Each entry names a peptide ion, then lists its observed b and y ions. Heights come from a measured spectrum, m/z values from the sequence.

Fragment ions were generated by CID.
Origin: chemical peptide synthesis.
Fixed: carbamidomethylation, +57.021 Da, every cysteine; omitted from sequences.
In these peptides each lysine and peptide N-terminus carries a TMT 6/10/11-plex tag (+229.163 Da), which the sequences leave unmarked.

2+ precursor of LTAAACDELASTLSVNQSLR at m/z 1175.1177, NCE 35
- 343.254 [9] b(1)
- 375.235 [4] y(3)
- 444.302 [22] b(2)
- 503.294 [9] y(4)
- 515.339 [30] b(3)
- 586.376 [48] b(4)
- 588.323 [9] y(11) 2+
- 617.337 [26] y(5)
- 644.865 [4] y(12) 2+
- 657.413 [26] b(5)
- 709.386 [4] y(13) 2+
- 716.405 [17] y(6)
- 803.437 [48] y(7)
- 817.444 [17] b(6)
- 846.915 [9] y(15) 2+
- 882.433 [4] y(16) 2+
- 916.521 [30] y(8)
- 917.952 [17] y(17) 2+
- 932.471 [100] b(7)
- 953.470 [9] y(18) 2+
- 1003.994 [17] y(19) 2+
- 1017.569 [39] y(9)
- 1061.513 [65] b(8)
- 1104.601 [61] y(10)
- 1245.635 [52] b(10)
- 1288.722 [35] y(12)
- 1332.667 [17] b(11)
- 1417.765 [83] y(13)
- 1433.714 [9] b(12)
- 1532.792 [22] y(14)
- 1546.798 [17] b(13)
- 1633.830 [13] b(14)
- 1692.822 [30] y(15)
- 1732.899 [9] b(15)
- 1763.859 [30] y(16)
- 1834.896 [22] y(17)
- 1846.942 [4] b(16)
- 1905.933 [13] y(18)
- 1975.000 [13] b(17)

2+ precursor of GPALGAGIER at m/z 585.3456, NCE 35
- 175.119 [29] y(1)
- 273.156 [1] y(5) 2+
- 287.192 [62] b(1)
- 301.666 [1] y(6) 2+
- 304.162 [4] y(2)
- 358.208 [3] y(7) 2+
- 384.244 [5] b(2)
- 417.246 [2] y(3)
- 442.253 [5] y(9) 2+
- 455.282 [38] b(3)
- 474.267 [11] y(4)
- 545.304 [13] y(5)
- 568.366 [60] b(4)
- 602.326 [37] y(6)
- 625.387 [40] b(5)
- 696.424 [37] b(6)
- 715.410 [19] y(7)
- 753.446 [89] b(7)
- 786.447 [6] y(8)
- 866.530 [53] b(8)
- 883.500 [65] y(9)
- 995.572 [100] b(9)

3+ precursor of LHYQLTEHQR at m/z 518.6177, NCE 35
- 175.119 [3] y(1)
- 220.622 [4] y(3) 2+
- 240.660 [2] b(2) 2+
- 285.143 [1] y(4) 2+
- 303.178 [6] y(2)
- 322.192 [7] b(3) 2+
- 335.667 [6] y(5) 2+
- 343.254 [5] b(1)
- 386.221 [100] b(4) 2+
- 392.209 [6] y(6) 2+
- 440.236 [20] y(3)
- 442.763 [26] b(5) 2+
- 456.238 [11] y(7) 2+
- 480.313 [52] b(2)
- 493.287 [9] b(6) 2+
- 537.770 [25] y(8) 2+
- 557.808 [9] b(7) 2+
- 569.279 [21] y(4)
- 606.299 [5] y(9) 2+
- 626.338 [9] b(8) 2+
- 643.377 [24] b(3)
- 670.327 [46] y(5)
- 690.367 [4] b(9) 2+
- 771.435 [8] b(4)
- 783.411 [33] y(6)
- 884.519 [3] b(5)
- 911.469 [6] y(7)
- 1114.609 [2] b(7)